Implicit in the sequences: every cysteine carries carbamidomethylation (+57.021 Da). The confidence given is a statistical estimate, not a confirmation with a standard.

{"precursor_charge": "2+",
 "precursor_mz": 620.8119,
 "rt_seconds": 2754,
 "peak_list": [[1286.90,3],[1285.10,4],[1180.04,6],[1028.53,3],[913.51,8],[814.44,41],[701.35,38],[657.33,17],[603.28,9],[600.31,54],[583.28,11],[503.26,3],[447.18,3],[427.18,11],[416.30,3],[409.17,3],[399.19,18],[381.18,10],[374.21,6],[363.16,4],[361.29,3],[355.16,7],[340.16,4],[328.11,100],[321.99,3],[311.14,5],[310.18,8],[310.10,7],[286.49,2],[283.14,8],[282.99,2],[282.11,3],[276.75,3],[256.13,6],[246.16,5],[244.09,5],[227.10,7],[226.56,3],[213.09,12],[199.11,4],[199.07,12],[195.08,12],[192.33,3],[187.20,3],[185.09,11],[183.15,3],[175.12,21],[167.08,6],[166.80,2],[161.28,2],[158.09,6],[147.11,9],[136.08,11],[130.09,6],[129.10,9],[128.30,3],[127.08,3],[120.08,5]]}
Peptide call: [+26.0157]-EGDVLTPEQAR
Match probability: 80%
Alternatives: none close
Measured neutral mass: 1239.609 Da
Annotation: 175.12 [y1]; 246.16 [y2]; 374.21 [y3]; 503.26 [y4]; 600.31 [y5]; 701.35 [y6]; 814.44 [y7]; 913.51 [y8]; 1028.53 [y9]; 213.09 [b2]; 328.11 [b3]; 427.18 [b4]; 158.09 [y1-NH3]; 583.28 [y5-NH3]; 195.08 [b2-H2O]; 310.10 [b3-H2O]; 409.17 [b4-H2O]; 185.09 [a2]; 399.19 [a4]; 199.11 [internal TP]; 227.10 [internal PE]; 355.16 [internal PEQ]

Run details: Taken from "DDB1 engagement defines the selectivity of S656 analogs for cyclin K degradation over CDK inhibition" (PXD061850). Species of origin: Homo sapiens. Conditions of this sample: strain: OCI-AML5; material: cells. Digestion of the proteins employed trypsin. Tandem mass spectra were obtained on Q Exactive HF by means of HCD fragmentation.